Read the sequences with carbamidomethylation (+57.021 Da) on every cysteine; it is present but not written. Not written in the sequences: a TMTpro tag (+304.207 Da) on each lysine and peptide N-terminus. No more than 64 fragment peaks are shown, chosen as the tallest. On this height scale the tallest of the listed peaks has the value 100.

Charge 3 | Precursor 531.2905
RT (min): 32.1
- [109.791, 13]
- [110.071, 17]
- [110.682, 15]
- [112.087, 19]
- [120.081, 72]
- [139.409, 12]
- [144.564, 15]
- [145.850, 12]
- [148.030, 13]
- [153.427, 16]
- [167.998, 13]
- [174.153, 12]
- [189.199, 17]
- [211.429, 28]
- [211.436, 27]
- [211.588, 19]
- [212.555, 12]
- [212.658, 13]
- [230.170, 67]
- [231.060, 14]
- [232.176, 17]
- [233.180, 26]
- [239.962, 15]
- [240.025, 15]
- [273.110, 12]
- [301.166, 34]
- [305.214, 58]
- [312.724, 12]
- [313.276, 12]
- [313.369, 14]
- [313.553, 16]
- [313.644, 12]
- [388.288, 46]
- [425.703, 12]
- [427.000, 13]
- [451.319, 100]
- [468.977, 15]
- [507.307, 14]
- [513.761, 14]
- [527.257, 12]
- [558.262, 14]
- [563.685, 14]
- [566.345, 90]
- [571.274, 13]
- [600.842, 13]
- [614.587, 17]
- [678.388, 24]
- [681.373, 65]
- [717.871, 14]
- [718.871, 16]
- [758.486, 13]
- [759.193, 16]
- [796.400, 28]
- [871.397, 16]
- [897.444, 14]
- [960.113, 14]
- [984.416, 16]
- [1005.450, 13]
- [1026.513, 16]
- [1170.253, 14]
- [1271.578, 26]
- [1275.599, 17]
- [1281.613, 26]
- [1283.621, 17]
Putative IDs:
* SRFTDDDK (high, 99%)
Mods: only the fixed ones; Molecular formula: C56[13C]14H112N14[15N]4O23; Calculated mass: 1590.8499 Da; Precursor mass error: -0.1 ppm; Explained intensity: 36%; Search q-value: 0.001; Source protein: Rho GDP-dissociation inhibitor 1 (ARHGDIA, P52565); Taxon: Homo sapiens; Order taken from the database: S1-F3
Peak labels: {"112.087": "Imm-R-NH3", "120.081": "Imm-F", "305.214": "cleaved tag", "451.319": "y1", "513.761": "b6²⁺", "566.345": "y2", "571.274": "b7²⁺", "678.388": "b3-NH3", "681.373": "y3", "796.400": "y4", "897.444": "y5", "1026.513": "b6"}

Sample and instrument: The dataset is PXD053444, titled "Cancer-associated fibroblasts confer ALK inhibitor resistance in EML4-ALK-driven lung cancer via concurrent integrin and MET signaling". Source organism: Homo sapiens. The study asks how cancer-associated fibroblasts make EML4-ALK-driven non-small cell lung cancer cells resistant to ALK kinase inhibitors. Cell-type-specific labelling with amino acid precursors (CTAP) was combined with TMTpro 16-plex expression proteomics to compare cancer cells in monoculture and in coculture with fibroblasts, treated with vehicle (DMSO) or an ALK inhibitor, with 4 replicates each. All runs here are high-pH fractions of one multiplexed pool. Urea lysis, reduction/alkylation, Lys-C digestion, TMTpro 16-plex labelling, pooling, high-pH reversed-phase fractionation into 24 concatenated fractions; nanoLC C18 120-min gradient, Q Exactive HF-X, top-20 DDA. Sample conditions: run type: fraction series; extract: whole proteome (no phospho-enrichment); tmt channels: vehicle (DMSO) or ALK inhibitor (AL1), monoculture or coculture with fibroblasts, 4 replicates each; fraction: 11. The fragmentation method was HCD.